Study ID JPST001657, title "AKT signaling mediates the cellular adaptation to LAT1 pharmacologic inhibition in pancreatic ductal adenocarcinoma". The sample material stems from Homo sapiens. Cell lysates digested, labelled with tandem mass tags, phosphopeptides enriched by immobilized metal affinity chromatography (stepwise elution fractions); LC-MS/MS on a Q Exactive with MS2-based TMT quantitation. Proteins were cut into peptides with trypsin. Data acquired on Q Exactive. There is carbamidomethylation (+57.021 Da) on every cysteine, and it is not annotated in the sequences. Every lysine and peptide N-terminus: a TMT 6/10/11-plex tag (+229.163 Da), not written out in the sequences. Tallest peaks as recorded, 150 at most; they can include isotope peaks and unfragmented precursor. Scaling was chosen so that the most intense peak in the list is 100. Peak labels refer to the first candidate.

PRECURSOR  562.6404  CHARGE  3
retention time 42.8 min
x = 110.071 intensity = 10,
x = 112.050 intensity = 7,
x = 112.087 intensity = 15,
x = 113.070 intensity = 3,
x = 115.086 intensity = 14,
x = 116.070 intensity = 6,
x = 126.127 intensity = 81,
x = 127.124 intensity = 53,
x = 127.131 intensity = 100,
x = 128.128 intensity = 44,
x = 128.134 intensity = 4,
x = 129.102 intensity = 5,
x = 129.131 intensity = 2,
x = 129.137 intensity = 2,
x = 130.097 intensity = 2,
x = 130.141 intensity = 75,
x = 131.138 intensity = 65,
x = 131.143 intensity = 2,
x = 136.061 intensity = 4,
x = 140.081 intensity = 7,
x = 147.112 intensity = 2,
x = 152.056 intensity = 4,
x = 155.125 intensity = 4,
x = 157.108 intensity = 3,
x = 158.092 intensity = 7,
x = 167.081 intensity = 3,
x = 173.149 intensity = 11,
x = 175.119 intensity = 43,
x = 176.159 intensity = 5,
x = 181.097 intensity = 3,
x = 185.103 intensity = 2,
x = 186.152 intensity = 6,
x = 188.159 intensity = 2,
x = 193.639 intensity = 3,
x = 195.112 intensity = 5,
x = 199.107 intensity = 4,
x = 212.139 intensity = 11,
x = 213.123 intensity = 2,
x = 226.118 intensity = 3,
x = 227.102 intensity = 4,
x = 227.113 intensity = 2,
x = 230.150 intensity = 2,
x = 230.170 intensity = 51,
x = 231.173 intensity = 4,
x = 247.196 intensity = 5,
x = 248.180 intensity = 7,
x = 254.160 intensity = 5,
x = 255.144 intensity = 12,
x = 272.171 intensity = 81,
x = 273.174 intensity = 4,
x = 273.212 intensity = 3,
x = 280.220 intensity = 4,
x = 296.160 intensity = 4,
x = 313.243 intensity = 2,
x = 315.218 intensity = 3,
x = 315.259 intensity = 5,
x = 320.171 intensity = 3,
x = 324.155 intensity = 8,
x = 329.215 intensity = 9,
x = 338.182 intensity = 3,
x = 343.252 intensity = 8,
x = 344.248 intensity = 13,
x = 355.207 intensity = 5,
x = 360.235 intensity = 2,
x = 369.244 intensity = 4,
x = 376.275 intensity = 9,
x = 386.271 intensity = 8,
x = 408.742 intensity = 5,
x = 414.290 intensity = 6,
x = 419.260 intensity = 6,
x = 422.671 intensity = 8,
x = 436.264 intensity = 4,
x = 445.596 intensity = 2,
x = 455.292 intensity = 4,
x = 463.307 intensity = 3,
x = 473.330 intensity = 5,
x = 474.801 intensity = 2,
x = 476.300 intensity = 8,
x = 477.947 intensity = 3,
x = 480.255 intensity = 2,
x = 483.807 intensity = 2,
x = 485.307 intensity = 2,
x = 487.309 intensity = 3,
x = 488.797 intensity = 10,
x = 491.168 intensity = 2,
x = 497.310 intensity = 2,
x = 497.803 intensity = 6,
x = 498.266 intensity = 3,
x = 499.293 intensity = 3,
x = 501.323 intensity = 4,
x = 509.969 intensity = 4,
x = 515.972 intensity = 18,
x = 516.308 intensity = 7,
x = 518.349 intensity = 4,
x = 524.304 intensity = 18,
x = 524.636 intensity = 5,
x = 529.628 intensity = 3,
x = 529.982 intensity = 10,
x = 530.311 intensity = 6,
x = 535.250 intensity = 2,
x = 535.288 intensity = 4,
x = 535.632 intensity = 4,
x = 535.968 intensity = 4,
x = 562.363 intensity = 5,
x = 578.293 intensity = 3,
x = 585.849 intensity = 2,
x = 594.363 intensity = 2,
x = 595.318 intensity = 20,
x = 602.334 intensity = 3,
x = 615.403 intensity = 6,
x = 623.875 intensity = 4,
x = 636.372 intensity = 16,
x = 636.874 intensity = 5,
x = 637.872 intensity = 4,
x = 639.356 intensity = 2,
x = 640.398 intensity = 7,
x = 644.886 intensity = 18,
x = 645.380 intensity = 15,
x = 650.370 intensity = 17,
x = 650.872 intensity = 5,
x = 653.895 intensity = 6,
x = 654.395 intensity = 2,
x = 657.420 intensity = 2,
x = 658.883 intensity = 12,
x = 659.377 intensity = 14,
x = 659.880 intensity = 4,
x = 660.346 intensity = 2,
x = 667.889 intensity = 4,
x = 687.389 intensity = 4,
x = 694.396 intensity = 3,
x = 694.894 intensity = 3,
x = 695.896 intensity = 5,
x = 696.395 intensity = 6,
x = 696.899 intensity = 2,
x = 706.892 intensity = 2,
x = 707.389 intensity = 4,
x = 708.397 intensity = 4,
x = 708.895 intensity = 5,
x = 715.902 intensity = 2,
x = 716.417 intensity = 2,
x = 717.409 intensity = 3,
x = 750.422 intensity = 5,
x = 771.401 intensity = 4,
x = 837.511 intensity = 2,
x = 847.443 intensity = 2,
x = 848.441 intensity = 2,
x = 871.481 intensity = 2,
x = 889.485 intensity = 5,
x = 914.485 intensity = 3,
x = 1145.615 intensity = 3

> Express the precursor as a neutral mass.
1684.899 Da, obtained as 3 × (m/z − 1.00728).

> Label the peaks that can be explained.
imm(R-NH3) at 112.087, reporter at 126.127, reporter at 127.124, reporter at 127.131, reporter at 128.128, reporter at 128.134, reporter at 129.131, reporter at 129.137, reporter at 130.141, reporter at 131.138, reporter at 131.143, y1-H2O+ at 157.108, y1-NH3+ at 158.092, y1+ at 175.119, intact tag at 230.170, intact tag iso1 at 231.173, y2-H2O+ at 254.160, y2-NH3+ at 255.144, y2+ at 272.171, y2+ iso1 at 273.174, a1+ at 315.259, PPE internal at 324.155, b4++ at 329.215, b1+ at 343.252, b2+ at 414.290, b6-H3PO4++ at 419.260, a3+ at 473.330, y4-H2O+ at 480.255, b7-H3PO4++ at 497.310, y4+ at 498.266, b3+ at 501.323, prec-H3PO4+++ at 529.982, y5-NH3+ at 578.293, b9-H3PO4++ at 594.363, y5+ at 595.318, b4-NH3+ at 640.398, b4+ at 657.420, b10-H3PO4++ at 658.883, b6-H3PO4+ at 837.511

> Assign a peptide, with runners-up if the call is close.
LASRPT[Phospho]RPPEPR (0.99)

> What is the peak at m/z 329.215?
It is b4++ at m/z 329.215: the first 4 residues (LASR), charge 2+.

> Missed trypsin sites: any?
No missed cleavages.

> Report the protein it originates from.
La-related protein 1 (LARP1, Q6PKG0), residues 268 to 279.